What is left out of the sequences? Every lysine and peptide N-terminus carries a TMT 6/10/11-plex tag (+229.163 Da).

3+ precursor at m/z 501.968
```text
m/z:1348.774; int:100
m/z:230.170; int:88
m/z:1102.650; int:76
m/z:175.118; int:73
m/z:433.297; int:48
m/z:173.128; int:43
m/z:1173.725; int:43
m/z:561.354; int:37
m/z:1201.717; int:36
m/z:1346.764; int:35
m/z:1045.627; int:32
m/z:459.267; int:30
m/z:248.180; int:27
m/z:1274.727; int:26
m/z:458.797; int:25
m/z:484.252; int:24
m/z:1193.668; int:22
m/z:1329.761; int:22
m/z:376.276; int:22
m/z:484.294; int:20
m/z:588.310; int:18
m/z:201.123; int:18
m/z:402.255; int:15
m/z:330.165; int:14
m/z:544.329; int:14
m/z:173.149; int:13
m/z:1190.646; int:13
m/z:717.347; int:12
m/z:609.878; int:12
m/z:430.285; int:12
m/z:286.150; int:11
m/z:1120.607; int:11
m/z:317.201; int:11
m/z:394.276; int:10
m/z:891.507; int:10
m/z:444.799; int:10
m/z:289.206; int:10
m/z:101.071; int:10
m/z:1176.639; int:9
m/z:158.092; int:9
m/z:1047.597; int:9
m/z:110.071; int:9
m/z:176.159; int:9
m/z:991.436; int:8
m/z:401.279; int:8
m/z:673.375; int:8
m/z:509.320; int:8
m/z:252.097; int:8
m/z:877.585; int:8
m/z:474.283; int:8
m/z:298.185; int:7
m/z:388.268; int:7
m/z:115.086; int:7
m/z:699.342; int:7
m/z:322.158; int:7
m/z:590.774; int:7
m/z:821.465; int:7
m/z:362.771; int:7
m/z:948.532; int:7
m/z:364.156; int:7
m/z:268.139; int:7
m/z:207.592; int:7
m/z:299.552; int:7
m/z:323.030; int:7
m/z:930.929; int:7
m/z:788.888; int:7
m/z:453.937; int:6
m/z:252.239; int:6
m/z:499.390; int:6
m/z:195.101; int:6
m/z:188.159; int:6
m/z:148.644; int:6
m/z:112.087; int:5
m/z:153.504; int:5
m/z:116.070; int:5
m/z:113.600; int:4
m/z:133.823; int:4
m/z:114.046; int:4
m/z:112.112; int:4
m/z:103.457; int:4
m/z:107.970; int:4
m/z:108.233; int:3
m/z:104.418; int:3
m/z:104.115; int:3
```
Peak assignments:
mz,ion
101.07,imm Q
112.09,imm R-17
158.09,y1-17
175.12,y1
230.17,tag ion
286.15,y2-17
289.21,a1
317.20,b1
394.28,b3^2
430.29,b2
458.80,b4^2
459.27,y4
588.31,y5
673.38,int. KEEG
699.34,y6-18
717.35,y6
1045.63,b5
1102.65,b6
1173.73,a7
1201.72,b7
1329.76,b8
Candidate: SLKEEGVQR [0.99]
Modified residues: only the fixed ones | Bonds covered: 8 of 8 | Source protein: Taxilin alpha (TXLNA, A0A8C0TC02) | Residues: 258-266

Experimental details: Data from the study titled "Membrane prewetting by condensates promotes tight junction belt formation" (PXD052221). Species of origin: Canis lupus familiaris. The protease used was trypsin. These spectra were measured on Orbitrap Fusion Lumos.